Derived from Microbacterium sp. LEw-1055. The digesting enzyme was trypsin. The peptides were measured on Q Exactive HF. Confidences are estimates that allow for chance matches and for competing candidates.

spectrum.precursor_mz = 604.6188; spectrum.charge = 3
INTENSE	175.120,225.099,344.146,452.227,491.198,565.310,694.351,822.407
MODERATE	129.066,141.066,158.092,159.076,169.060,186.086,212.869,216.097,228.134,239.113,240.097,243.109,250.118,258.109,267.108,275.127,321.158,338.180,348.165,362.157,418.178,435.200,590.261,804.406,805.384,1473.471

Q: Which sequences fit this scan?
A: SHHEVGTGGQQEINYR
Chance of being right: 0.99

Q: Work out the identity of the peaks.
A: int GT-H2O = 141.066 | y1-NH3 = 158.092 | int GT = 159.076 | y1 = 175.120 | int GQ = 186.086 | int GTG = 216.097 | b2 = 225.099 | int IN = 228.134 | int HE-CO = 239.113 | int QE-H2O = 240.097 | int GGQ = 243.109 | int QE = 258.109 | int HE = 267.108 | int HH = 275.127 | y2-NH3 = 321.158 | y2 = 338.180 | b3-H2O = 344.146 | b3 = 362.157 | y3-NH3 = 435.200 | y3 = 452.227 | b4 = 491.198 | y4 = 565.310 | b5 = 590.261 | y5 = 694.351 | y6-H2O = 804.406 | y6-NH3 = 805.384 | y6 = 822.407

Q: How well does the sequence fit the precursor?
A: The calculated m/z equals 604.6188; accordingly, the error equals -0.1 ppm.

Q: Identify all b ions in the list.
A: b2, b3, b4 and b5.

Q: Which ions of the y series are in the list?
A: y1, y2, y3, y4, y5 and y6.